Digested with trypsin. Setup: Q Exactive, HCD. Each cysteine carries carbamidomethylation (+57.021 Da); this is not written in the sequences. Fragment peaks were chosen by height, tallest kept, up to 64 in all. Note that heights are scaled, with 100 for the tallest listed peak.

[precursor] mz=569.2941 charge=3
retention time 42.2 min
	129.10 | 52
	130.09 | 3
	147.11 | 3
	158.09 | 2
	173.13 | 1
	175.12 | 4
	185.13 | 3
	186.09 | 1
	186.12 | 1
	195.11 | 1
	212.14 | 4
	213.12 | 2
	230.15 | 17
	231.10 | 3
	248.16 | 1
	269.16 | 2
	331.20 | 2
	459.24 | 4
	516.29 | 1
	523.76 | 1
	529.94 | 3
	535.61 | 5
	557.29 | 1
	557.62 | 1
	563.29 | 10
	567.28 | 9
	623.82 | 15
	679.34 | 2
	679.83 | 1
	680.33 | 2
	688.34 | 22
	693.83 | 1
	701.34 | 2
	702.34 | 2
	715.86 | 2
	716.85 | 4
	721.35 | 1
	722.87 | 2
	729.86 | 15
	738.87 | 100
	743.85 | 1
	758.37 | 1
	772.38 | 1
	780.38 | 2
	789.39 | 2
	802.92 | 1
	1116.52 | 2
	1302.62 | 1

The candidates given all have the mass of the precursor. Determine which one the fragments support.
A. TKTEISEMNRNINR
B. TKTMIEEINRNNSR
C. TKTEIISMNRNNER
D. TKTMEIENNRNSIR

Choice A, TKTEISEMNRNINR.

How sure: 0.99
Peak assignments: {"175.12": "y(1) +R", "516.29": "y(4) +NIN", "459.24": "y(7)^2 +MNR", "523.76": "y(8)^2 +E", "567.28": "y(9)^2 +S", "623.82": "y(10)^2 +I", "688.34": "y(11)^2 +E", "738.87": "y(12)^2 +T", "802.92": "y(13)^2 +K", "535.61": "y(13)^3", "230.15": "b(2) +TK", "331.20": "b(3) +T", "158.09": "y(1)-NH3", "1116.52": "y(9)-NH3", "679.34": "y(11)-H2O^2", "679.83": "y(11)-NH3^2", "729.86": "y(12)-H2O^2", "212.14": "b(2)-H2O", "213.12": "b(2)-NH3", "772.38": "b(7)-NH3", "563.29": "p-H2O^3", "231.10": "int TE", "680.33": "y(11)-NH3^2 13C"}